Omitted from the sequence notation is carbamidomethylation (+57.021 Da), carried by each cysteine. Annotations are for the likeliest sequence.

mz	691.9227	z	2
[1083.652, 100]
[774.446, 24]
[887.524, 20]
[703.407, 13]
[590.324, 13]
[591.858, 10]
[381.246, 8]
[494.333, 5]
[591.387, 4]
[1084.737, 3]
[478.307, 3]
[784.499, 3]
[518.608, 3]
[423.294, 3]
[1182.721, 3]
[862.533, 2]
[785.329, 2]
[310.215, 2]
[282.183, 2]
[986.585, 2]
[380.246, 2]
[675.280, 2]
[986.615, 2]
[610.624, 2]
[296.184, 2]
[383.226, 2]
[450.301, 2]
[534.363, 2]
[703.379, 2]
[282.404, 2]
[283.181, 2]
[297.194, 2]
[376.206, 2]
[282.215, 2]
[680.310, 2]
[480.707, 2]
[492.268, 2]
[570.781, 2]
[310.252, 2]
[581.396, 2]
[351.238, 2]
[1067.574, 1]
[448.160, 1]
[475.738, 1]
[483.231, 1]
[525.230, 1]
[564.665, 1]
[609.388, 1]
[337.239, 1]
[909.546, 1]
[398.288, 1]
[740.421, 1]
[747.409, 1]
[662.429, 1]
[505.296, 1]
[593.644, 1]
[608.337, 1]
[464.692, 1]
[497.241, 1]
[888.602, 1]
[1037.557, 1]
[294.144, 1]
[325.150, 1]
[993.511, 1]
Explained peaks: 590.324 -> y5; 703.407 -> y6 +L; 774.446 -> y7 +A; 887.524 -> y8 +I; 986.585 -> y9 +V; 1083.652 -> y10 +P; 1182.721 -> y11 +V; 591.858 -> y11^2+; 609.388 -> b6; 282.183 -> b3-18; 478.307 -> b5-18; 591.387 -> b6-18; 662.429 -> b7-18; 862.533 -> b9-18; 581.396 -> a6; 381.246 -> int. PVIA; 383.226 -> int. SVPV; 494.333 -> int. PVIAL
Ranking:
1. LSVPVIALSQLSR (confidence 99%)
Mods: none
Molecular formula: C62H111N17O18
Calculated monoisotopic mass: 1381.8293 Da
Matched intensity: 74%
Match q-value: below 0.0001
Protein match: Replicative DNA helicase (CCNA_01737, A0A0H3C7A8)
Residues: 386-398
Specificity: one end was not made by the enzyme
Order taken from the database: L1-S2, S9-R13

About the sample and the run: Origin (species): Caulobacter vibrioides NA1000. Sample conditions: strain: NA1000; medium: PYE. Proteins were digested with trypsin. MS/MS acquired on timsTOF Pro.